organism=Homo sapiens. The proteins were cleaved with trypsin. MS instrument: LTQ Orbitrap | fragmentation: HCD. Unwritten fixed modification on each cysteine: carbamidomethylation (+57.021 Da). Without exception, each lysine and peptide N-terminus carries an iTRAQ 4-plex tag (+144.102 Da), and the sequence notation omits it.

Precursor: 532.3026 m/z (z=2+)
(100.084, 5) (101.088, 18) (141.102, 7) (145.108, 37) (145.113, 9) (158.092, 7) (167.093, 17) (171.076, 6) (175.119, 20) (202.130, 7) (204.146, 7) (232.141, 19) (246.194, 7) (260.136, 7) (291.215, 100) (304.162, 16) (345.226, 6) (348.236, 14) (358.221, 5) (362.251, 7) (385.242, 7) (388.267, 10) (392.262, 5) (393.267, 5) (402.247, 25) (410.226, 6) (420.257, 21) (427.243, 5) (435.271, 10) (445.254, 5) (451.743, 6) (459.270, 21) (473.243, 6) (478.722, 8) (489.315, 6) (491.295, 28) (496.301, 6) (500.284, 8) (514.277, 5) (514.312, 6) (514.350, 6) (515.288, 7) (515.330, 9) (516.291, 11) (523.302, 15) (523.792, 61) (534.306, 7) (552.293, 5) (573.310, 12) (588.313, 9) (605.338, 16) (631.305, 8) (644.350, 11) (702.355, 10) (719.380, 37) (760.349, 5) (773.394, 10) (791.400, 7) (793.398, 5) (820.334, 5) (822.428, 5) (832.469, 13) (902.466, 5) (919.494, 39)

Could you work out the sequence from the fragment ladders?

Precursor at m/z 532.3026 and 2+, hence neutral mass 1062.591 Da.

The y ladder begins at 19.018 (water plus a proton) and is read from the C-terminus:
y1 291.215: +272.197 = K(+144.10)
y2 420.257: +129.042 = E
y3 491.295: +71.038 = A
y4 605.338: +114.043 = N
y5 719.380: +114.042 = N
y6 832.469: +113.089 = L/I
Gap between the last y ion and the whole peptide (MH+): 231.13 = S with the terminal +144.10

b series from the N-terminal end, starting value H+ (1.007):
b1 232.141: +231.134 = S with the terminal +144.10
b2 345.226: +113.085 = L/I
b3 459.270: +114.044 = N
b4 573.310: +114.040 = N
b5 644.350: +71.040 = A
b6 773.394: +129.044 = E
Step from the final b ion to the whole peptide (MH+ - H2O): 272.19 = K(+144.10)

The match is SINNAEK (calculated mass 1062.591 Da). Note that the steps do not separate L from I.

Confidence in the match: 99%
Marked peaks: y1 (291.22) | y2 (420.26) | y3 (491.30) | y4 (605.34) | y5 (719.38) | y6 (832.47) | b1 (232.14) | b2 (345.23) | b3 (459.27) | b4 (573.31) | b5 (644.35) | b6 (773.39) | y2-18 (402.25) | y4-17 (588.31) | y5-17 (702.36) | a1 (204.15) | p-18^2 (523.30) | p-17^2 (523.79) | cleaved tag (145.11)